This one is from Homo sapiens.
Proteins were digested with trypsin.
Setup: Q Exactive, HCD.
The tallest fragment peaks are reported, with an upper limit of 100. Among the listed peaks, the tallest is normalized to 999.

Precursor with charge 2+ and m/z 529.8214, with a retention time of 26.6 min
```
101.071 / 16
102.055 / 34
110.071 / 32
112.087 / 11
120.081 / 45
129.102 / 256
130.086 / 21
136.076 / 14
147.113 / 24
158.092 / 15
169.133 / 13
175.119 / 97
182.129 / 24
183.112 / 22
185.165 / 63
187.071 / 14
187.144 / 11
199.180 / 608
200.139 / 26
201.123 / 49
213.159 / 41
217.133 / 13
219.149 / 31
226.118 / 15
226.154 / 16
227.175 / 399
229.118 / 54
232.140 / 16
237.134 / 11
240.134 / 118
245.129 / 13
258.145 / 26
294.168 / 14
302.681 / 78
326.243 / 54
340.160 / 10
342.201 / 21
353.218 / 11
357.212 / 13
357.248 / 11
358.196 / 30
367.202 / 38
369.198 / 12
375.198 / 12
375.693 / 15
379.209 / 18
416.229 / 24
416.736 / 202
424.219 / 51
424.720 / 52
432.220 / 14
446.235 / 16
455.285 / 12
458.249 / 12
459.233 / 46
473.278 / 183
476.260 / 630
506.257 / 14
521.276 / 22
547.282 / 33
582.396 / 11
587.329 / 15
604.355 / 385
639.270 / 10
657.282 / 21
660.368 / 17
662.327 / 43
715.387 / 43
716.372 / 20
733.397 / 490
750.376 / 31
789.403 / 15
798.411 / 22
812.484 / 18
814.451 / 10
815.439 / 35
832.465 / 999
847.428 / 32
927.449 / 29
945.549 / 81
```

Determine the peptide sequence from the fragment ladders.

With m/z 529.8214 and charge 2+, the precursor has a neutral mass of 1057.628 Da.

The y series is read from the C-terminus and starts from water plus a proton (19.018):
y1 175.119: +156.101 = R
y2 232.140: +57.021 = G
y3 379.209: +147.069 = F
y4 476.260: +97.051 = P
y5 604.355: +128.095 = K
y6 733.397: +129.042 = E
y7 832.465: +99.068 = V
y8 945.549: +113.084 = L/I
Going from the last y ion to the whole peptide (MH+): 113.09 = L/I

For the b series, read from the N-terminus and start from a proton (1.007):
b2 227.175: +226.168 = possibly L/I + L/I
b3 326.243: +99.068 = V
b4 455.285: +129.042 = E

Peptide matched to the spectrum: IIVEKPFGR, computed mass 1057.628 Da. The masses do not tell L from I, so that choice is not read from the ladders.

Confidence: almost certain, 99%
Ion assignments:
832.465: y7
476.260: y4
199.180: a2
733.397: y6
227.175: b2
604.355: y5
416.736: y7²⁺
473.278: y8²⁺
240.134: int EK-H2O
175.119: y1
945.549: y8
302.681: y5²⁺
185.165: int IV-CO
326.243: b3
229.118: int VE
201.123: int VE-CO
459.233: y4-NH3
120.081: immonium F
715.387: y6-H2O
213.159: int IV
367.202: y6²⁺
815.439: y7-NH3
102.055: immonium E
358.196: y6-H2O²⁺
258.145: int EK
342.201: int IVE
716.372: y6-NH3
379.209: y3
232.140: y2
226.154: int KP
587.329: y5-NH3
158.092: y1-NH3
294.168: y5-NH3²⁺
357.212: int VEK
245.129: int PF
217.133: int PF-CO
455.285: b4
458.249: y4-H2O
112.087: immonium R-NH3
814.451: y7-H2O